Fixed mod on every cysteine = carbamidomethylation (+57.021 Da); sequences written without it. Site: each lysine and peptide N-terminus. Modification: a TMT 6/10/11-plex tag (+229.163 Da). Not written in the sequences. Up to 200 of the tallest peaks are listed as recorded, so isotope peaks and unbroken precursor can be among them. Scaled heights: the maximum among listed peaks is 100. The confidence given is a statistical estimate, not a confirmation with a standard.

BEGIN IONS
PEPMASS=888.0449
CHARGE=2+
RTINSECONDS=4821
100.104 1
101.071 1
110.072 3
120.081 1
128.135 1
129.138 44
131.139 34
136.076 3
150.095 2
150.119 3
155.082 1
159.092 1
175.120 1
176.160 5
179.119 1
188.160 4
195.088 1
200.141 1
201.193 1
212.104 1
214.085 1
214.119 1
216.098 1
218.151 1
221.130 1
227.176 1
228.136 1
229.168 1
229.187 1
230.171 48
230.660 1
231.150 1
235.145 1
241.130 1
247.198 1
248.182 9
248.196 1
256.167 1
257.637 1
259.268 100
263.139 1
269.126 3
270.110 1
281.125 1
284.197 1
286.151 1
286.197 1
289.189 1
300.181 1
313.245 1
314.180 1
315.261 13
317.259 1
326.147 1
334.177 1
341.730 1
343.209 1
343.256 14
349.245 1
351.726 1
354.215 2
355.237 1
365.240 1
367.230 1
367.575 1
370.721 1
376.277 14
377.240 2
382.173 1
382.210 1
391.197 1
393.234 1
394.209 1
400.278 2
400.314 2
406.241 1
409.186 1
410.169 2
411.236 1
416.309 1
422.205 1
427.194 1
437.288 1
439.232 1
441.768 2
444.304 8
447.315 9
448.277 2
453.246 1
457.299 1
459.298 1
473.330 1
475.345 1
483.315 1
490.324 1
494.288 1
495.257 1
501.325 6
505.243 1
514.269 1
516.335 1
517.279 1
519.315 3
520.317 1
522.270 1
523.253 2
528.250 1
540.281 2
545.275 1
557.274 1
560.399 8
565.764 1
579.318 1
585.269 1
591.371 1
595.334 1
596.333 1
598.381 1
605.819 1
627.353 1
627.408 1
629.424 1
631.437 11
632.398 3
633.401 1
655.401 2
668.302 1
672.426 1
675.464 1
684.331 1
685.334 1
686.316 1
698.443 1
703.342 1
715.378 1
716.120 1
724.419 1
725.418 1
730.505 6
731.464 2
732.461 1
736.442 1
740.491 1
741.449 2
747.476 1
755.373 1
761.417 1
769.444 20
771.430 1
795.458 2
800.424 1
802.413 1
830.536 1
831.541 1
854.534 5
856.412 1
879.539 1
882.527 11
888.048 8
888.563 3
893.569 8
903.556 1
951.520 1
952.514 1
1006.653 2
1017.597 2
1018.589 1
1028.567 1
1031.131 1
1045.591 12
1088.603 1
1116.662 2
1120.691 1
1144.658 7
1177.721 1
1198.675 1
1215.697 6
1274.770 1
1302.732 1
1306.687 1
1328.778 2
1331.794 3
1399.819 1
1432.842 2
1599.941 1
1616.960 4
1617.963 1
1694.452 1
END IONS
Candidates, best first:
* ITGPGNIYVALAK | 0.99
Modifications: only the fixed ones; Molecular formula: C77[13C]8H141N17[15N]2O21; Error: -0.3 ppm; Intensity explained: 59%; Measured neutral mass: 1774.075 Da
Annotated peaks: 376.28 is y1, 447.32 is y2, 560.40 is y3, 631.44 is y4, 730.51 is y5, 893.57 is y6, 1006.65 is y7, 1120.69 is y8, 1177.72 is y9, 1274.77 is y10, 1331.79 is y11, 1432.84 is y12, 343.26 is b1, 444.30 is b2, 501.33 is b3, 598.38 is b4, 655.40 is b5, 769.44 is b6, 882.53 is b7, 1045.59 is b8, 1144.66 is b9, 1215.70 is b10, 1328.78 is b11, 1399.82 is b12, 483.32 is b3-H2O, 1028.57 is b8-NH3, 1198.68 is b10-NH3, 315.26 is a1, 416.31 is a2, 473.33 is a3, 627.41 is a5, 741.45 is a6, 854.53 is a7, 1017.60 is a8, 1116.66 is a9, 879.54 is parent-NH3^2, 888.05 is parent^2, 155.08 is internal GP, 200.14 is internal NI-CO, 212.10 is internal GPG, 228.14 is internal NI, 235.15 is internal YV-CO, 256.17 is internal ALA, 263.14 is internal YV, 269.13 is internal PGN, 284.20 is internal VAL, 326.15 is internal GPGN, 334.18 is internal YVA, 355.24 is internal VALA, 382.21 is internal PGNI, 391.20 is internal NIY, 545.28 is internal PGNIY, 136.08 is immonium Y, 230.17 is intact tag, 128.14 is tag reporter, 129.14 is tag reporter, 131.14 is tag reporter

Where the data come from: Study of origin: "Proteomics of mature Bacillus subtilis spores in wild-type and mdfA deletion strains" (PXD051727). The sample was obtained from Bacillus subtilis PY79. Sample conditions: strain: PY79; material: mature spores; extract: high pH reversed-phase peptide fraction; fraction: 7. Protease: trypsin. The instrument in this experiment was Orbitrap Fusion.